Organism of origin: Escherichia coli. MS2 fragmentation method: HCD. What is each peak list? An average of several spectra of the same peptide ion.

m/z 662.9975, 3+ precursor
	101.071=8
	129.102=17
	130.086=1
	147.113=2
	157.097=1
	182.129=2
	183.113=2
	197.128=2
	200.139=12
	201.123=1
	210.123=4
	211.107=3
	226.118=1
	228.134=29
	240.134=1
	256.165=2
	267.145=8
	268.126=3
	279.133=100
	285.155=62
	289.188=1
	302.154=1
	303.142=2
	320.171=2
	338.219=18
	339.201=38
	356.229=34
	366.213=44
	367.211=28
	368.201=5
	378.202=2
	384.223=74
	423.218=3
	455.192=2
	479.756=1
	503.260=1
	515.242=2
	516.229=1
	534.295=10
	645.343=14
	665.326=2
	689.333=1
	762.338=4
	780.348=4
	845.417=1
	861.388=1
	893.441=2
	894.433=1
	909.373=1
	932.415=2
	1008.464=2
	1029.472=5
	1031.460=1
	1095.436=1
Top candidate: LEHTLHNLPAGDWAAGER [0.90]
Elemental formula: C87H131N27O27
Calculated mass: 1985.9708 Da
Explained intensity: 3%
Cleavages seen: 6 of 17
Protein match: Hydroxypyruvate isomerase (hyi, P30147)
Location: 54-71
Taxon: Escherichia coli
Ions assigned: {"1029.47": "y10", "423.22": "b7 2+", "515.24": "y10 2+", "932.42": "y9", "503.26": "y5", "689.33": "y6", "861.39": "y8", "479.76": "b8 2+", "845.42": "b7"}